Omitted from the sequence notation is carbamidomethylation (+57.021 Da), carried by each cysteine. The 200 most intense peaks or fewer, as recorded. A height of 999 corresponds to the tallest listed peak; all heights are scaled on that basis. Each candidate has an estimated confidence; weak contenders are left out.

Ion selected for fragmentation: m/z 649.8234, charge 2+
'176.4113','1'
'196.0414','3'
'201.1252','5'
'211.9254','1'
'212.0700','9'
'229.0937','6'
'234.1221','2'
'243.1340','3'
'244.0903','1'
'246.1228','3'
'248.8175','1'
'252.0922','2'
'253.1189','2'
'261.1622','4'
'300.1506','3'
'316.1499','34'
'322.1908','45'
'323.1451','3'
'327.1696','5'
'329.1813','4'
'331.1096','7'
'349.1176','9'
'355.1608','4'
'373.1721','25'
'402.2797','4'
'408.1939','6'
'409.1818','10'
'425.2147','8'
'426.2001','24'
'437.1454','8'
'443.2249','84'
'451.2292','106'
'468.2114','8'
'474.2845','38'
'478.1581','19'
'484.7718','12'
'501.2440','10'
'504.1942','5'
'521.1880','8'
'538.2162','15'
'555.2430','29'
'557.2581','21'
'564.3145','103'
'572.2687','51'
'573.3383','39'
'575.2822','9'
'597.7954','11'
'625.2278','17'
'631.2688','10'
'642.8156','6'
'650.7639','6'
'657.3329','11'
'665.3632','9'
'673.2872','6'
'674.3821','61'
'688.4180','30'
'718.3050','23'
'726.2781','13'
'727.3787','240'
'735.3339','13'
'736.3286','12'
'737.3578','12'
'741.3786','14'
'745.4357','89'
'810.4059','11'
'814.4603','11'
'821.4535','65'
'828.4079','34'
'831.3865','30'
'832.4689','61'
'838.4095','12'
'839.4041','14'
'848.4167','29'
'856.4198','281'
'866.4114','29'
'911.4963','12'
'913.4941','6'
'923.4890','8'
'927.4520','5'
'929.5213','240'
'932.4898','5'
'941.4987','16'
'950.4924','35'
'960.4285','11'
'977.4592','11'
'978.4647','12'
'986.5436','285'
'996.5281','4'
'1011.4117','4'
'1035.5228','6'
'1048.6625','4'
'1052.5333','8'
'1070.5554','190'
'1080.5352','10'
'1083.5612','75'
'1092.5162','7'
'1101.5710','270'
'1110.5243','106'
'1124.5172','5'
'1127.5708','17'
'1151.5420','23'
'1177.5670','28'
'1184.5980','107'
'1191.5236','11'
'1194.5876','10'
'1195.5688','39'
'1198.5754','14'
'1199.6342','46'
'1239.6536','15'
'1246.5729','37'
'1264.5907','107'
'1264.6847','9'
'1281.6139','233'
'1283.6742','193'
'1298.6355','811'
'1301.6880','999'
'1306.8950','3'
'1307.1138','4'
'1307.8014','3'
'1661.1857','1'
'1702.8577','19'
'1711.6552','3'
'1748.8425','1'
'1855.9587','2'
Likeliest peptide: NNK[hydroxyisobutyryl]EYLEFR (confidence 0.90)
Modified residues: hydroxyisobutyrylation on K3; Elemental formula: C58H87N15O19; Calculated monoisotopic mass: 1297.6303 Da; Bonds covered: 7 of 8; Protein's organism: Mus musculus; Order taken from the database: F8-R9
Matched peaks: 322.1908: y2; 451.2292: y3; 564.3145: y4; 727.3787: y5; 856.4198: y6; 1070.5554: y7; 1184.5980: y8; 229.0937: b2; 443.2249: b3; 572.2687: b4; 735.3339: b5; 848.4167: b6; 977.4592: b7; 838.4095: y6-18; 1052.5333: y7-18; 212.0700: b2-17; 425.2147: b3-18; 426.2001: b3-17; 555.2430: b4-17; 718.3050: b5-17; 831.3865: b6-17; 960.4285: b7-17; 1298.6355: precursor; 978.4647: b7 isotope

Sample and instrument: The sample under study is from Mus musculus. Protease for the digest: trypsin. Instrument for these spectra: timsTOF Pro. Peaks come from MaxQuant's processed lists, in which most multiply charged fragments are given as 1+.